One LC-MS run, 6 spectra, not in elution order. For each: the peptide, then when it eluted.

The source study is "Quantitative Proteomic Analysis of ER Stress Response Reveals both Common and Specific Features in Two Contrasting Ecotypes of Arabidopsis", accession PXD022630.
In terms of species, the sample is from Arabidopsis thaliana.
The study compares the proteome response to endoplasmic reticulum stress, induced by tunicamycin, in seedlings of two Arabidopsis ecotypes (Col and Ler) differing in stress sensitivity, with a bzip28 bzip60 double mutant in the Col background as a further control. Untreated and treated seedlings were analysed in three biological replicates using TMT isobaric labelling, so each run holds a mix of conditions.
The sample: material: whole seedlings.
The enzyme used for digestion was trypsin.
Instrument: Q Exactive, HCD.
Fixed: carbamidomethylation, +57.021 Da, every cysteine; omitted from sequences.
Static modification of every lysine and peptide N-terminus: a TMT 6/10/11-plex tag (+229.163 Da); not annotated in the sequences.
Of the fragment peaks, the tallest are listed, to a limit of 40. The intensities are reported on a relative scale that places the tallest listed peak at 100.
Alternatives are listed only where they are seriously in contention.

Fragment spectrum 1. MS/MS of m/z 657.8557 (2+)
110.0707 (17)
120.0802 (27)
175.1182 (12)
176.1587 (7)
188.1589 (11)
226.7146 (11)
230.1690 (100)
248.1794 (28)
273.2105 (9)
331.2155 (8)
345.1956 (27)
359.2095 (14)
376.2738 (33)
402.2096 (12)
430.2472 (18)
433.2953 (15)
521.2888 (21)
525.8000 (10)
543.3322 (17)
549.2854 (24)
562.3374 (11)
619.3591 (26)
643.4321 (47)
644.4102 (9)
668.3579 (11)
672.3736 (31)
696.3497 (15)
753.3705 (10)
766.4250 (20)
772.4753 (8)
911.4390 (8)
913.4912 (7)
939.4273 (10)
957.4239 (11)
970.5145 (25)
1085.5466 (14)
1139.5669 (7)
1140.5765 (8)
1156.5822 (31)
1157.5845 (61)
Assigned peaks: cleaved tag 230.1690, y1 376.2738, b1 345.1956, imm(F) 120.0802, y4 619.3591, y7 970.5145, b3 549.2854, a3 521.2888, y5 766.4250, b4 696.3497, y3 562.3374, a4 668.3579, b7 939.4273, b5 753.3705, a7 911.4390, y6 913.4912
Leading candidate: N[Deamidated]GFFGGEK
Certainty: 99%
tR = 21.9 min

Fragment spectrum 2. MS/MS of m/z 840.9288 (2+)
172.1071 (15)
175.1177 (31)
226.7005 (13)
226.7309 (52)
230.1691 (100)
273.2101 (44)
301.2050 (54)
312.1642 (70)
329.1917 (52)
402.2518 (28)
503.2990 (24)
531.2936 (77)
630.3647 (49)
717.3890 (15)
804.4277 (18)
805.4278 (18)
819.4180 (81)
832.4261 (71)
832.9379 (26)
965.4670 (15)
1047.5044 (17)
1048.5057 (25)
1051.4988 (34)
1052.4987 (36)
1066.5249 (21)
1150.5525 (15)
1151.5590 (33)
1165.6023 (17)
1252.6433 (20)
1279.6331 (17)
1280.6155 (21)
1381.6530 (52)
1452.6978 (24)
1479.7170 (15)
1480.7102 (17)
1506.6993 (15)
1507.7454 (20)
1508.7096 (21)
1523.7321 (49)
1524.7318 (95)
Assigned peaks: cleaved tag 230.1691, b3 531.2936, parent-NH3^2 832.4261, y3-NH3 312.1642, b1 301.2050, y3 329.1917, b4 630.3647, a1 273.2101, y11+i 1052.4987, y11 1051.4988, y1 175.1177, b2 402.2518, parent-NH3^2+i 832.9379, a3 503.2990, y13+i 1280.6155, b6+i 805.4278, b6 804.4277, b9-H2O 1047.5044, y13 1279.6331, b14 1506.6993, b5 717.3890, y12 1150.5525
Leading candidate: ATEVSSSSSVSTPGR
Certainty: 99%
tR = 8.2 min

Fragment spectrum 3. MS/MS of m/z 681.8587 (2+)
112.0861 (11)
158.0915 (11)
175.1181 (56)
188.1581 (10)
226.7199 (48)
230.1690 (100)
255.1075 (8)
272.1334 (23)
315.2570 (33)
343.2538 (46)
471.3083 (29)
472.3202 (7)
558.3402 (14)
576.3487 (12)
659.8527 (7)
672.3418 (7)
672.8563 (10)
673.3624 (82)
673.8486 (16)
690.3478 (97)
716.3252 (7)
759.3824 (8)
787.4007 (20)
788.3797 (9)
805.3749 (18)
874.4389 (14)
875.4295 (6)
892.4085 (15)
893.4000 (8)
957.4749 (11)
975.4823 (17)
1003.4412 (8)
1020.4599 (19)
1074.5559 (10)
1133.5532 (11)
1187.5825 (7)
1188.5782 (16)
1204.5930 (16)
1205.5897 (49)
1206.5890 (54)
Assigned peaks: cleaved tag 230.1690, y6 690.3478, b4 673.3624, y1 175.1181, b1 343.2538, a1 315.2570, b2 471.3083, y2-NH3 272.1334, b5 787.4007, y9 1020.4599, y7 805.3749, b7 975.4823, b9 1188.5782, y8 892.4085, b3 558.3402, b6 874.4389, b7-H2O 957.4749, y1-NH3 158.0915, imm(R-NH3) 112.0861, parent-H2O^2 672.8563, b8 1074.5559, y8+i 893.4000, y9-NH3 1003.4412, y6-H2O 672.3418, b2+i 472.3202, b6+i 875.4295
Leading candidate: LQSDNSTVNR
Certainty: 99%
tR = 7.9 min

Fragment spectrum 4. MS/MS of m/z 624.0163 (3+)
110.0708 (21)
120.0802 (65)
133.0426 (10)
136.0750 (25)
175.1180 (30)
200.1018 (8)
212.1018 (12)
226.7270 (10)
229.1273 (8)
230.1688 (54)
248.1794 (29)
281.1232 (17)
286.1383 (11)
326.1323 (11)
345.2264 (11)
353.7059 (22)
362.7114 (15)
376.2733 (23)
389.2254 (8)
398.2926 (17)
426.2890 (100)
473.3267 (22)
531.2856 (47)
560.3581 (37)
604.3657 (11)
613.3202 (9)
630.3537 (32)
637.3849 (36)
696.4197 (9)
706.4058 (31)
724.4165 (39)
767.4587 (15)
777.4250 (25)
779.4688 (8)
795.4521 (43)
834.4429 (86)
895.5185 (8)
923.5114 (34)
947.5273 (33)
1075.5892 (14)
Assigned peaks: b2 426.2890, y8 834.4429, imm(F) 120.0802, cleaved tag 230.1688, y5 531.2856, b6 795.4521, b5 724.4165, b4 637.3849, b7 923.5114, y9 947.5273, y6 630.3537, b5-H2O 706.4058, y1 175.1180, y7 777.4250, a2 398.2926, a6 767.4587, y10 1075.5892, int(PN) 212.1018, int(VGE) 286.1383, y3 345.2264, a5 696.4197, y2-NH3 229.1273, int(AQ) 200.1018, a7 895.5185
Leading candidate: PVPNSAQLGFVGEVAR
Certainty: 99%
tR = 32.3 min

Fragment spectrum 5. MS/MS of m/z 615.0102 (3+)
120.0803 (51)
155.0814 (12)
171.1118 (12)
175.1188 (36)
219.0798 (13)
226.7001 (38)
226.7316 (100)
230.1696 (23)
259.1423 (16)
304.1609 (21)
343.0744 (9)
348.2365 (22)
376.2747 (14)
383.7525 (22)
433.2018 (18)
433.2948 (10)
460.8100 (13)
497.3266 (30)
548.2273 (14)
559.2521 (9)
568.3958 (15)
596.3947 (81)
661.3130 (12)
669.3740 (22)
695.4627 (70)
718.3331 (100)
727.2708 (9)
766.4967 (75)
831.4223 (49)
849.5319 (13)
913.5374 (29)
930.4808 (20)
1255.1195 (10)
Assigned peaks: y6 718.3331, b4 596.3947, b6 766.4967, b5 695.4627, y7 831.4223, y1 175.1188, b3 497.3266, b7 913.5374, cleaved tag 230.1696, y2 304.1609, y8 930.4808, y3 433.2018, a4 568.3958, y4 548.2273, int(AM[Oxidation]) 219.0798, b7-CH4SO 849.5319, int(LG) 171.1118, y5 661.3130
Leading candidate: PLGVVAM[Oxidation]VLGIDEER
Certainty: 99%
tR = 54.6 min

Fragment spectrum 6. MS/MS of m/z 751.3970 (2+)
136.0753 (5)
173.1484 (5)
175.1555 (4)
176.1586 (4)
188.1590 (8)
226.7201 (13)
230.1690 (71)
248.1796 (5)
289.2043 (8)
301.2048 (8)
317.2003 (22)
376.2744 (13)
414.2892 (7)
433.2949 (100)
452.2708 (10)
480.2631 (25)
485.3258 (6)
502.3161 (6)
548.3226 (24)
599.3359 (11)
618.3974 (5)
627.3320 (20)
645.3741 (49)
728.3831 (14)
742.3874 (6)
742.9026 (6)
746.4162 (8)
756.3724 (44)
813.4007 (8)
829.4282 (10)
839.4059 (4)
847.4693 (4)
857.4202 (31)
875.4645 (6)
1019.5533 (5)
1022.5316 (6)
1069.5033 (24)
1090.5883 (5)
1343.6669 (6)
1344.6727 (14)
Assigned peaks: y2 433.2949, cleaved tag 230.1690, y4 645.3741, b4 756.3724, b5 857.4202, b2 480.2631, y3 548.3226, b7 1069.5033, b1 317.2003, b3 627.3320, a4 728.3831, y1 376.2744, a3 599.3359, a5 829.4282, a2 452.2708, y5 746.4162, a1 289.2043, y7 1022.5316, y6 875.4645, parent-H2O^2 742.3874, imm(Y) 136.0753, b5-H2O 839.4059
Leading candidate: SYFETPN[Deamidated]GK
Certainty: 99%
tR = 19.1 min